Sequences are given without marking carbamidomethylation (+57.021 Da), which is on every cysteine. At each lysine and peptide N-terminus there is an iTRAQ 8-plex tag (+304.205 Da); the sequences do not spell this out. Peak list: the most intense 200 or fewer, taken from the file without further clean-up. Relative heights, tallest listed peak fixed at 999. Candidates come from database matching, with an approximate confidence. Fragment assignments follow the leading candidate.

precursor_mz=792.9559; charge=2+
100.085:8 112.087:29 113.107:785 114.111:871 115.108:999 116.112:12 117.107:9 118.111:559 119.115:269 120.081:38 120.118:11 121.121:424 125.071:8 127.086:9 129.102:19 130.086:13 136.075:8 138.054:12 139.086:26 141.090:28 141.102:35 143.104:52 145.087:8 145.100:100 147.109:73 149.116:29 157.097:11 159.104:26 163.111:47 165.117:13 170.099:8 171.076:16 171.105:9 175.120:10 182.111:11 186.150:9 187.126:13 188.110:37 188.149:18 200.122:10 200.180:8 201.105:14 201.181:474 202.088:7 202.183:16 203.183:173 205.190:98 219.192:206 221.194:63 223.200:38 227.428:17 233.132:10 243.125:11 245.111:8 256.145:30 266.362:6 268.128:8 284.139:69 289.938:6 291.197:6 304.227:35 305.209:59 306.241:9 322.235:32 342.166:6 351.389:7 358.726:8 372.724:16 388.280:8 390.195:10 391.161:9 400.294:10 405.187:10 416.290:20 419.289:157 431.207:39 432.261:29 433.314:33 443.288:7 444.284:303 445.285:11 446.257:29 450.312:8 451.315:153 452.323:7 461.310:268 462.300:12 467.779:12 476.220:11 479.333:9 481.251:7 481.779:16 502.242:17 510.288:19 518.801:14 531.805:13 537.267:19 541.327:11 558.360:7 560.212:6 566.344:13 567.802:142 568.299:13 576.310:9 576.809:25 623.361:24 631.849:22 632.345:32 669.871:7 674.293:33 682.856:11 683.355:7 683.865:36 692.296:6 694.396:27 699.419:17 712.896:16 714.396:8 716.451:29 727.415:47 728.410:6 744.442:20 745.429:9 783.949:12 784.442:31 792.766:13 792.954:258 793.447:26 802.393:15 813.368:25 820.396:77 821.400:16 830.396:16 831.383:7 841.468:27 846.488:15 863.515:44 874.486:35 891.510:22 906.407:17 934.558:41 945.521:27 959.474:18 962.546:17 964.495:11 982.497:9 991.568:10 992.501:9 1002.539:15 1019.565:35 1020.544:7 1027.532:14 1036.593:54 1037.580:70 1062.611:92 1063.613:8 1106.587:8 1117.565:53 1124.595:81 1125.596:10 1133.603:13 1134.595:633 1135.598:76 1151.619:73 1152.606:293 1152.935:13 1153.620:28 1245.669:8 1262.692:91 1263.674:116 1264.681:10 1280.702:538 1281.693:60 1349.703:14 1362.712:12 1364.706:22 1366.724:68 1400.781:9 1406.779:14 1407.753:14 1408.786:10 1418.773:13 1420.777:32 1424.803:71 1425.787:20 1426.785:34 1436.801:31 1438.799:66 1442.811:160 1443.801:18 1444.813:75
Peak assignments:
451.315	y1
566.344	y2
623.361	y3
694.396	y4
841.468	y5
1027.532	y6
1124.595	y7
461.310	b1
558.360	b2
744.442	b3
891.510	b4
446.257	b4 2+
962.546	b5
481.779	b5 2+
1019.565	b6
510.288	b6 2+
1134.595	b7
567.802	b7 2+
1106.587	y7-H2O
727.415	b3-NH3
874.486	b4-NH3
945.521	b5-NH3
1002.539	b6-NH3
1117.565	b7-NH3
433.314	a1
716.451	a3
863.515	a4
991.568	a6
783.949	p-H2O 2+
784.442	p-NH3 2+
792.954	p 2+
391.161	internal FAGD
405.187	internal WFA
431.207	internal PWF
502.242	internal PWFA
674.293	internal PWFAGD
112.087	immonium R-NH3
305.209	intact tag
113.107	tag reporter
114.111	tag reporter
115.108	tag reporter
116.112	tag reporter
117.107	tag reporter
118.111	tag reporter
119.115	tag reporter
120.118	tag reporter
121.121	tag reporter
568.299	b7 2+ isotope
1125.596	y7 isotope
1135.598	b7 isotope
Top hit: RPWFAGDK 99%
Modifications: only the fixed ones; Elemental formula: C60[13C]14H113N19[15N]2O17; Calculated mass: 1583.9034 Da; Precursor mass error: -3.9 ppm; Matched intensity: 54%; Measured neutral mass: 1583.897 Da

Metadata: The sample was taken from Capra hircus. Experimental condition: strain: Anhui white goat; material: ovary; itraq mix: prepubertal and pubertal ovaries. Digestion: trypsin. Acquired on Q Exactive HF.